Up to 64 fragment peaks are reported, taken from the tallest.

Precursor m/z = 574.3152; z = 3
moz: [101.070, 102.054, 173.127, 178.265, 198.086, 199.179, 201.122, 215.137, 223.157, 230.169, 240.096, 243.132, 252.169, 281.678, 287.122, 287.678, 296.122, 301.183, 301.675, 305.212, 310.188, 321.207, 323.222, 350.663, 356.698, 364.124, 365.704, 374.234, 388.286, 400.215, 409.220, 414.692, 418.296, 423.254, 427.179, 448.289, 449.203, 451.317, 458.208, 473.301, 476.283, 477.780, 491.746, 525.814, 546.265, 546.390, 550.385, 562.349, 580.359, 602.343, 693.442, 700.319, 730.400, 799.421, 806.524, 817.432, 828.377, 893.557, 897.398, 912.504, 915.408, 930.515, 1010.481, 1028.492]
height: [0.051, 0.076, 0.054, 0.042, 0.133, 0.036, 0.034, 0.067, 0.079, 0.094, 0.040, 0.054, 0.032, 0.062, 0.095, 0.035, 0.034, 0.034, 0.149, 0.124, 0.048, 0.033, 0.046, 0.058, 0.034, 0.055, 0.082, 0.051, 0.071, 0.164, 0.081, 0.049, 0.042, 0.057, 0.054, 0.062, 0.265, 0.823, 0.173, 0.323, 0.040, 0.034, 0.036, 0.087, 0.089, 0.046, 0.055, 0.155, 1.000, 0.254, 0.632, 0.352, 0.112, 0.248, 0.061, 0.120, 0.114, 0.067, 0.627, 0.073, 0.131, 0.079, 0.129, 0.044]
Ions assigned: y1 (451.32); y2 (580.36); y3 (693.44); y4 (806.52); y5 (893.56); b3 (700.32); b4 (828.38); b5 (915.41); b6 (1028.49); y2-H2O (562.35); y2-H2O^2+ (281.68); b2-H3PO4 (473.30); b3-H3PO4 (602.34); b4-H3PO4 (730.40); b5-H3PO4 (817.43); b5-H2O (897.40); b6-H3PO4 (930.52); b6-H2O (1010.48); internal SL-CO (173.13); internal SL (201.12); internal LE-CO (215.14); internal LE (243.13); immonium Q (101.07); immonium E (102.05); whole tag (305.21)
Suggested sequence: [TMTpro]-S[Phospho]VEQSLLEK[TMTpro]
Est. probability: 99%
Formula: C60[13C]14H128N13[15N]4O26P
Matched intensity: 65%
Residues the ladder does not order: S1-E3

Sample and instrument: Sample conditions: fraction: 6. The digestion used trypsin. For these spectra the fragmentation method was HCD.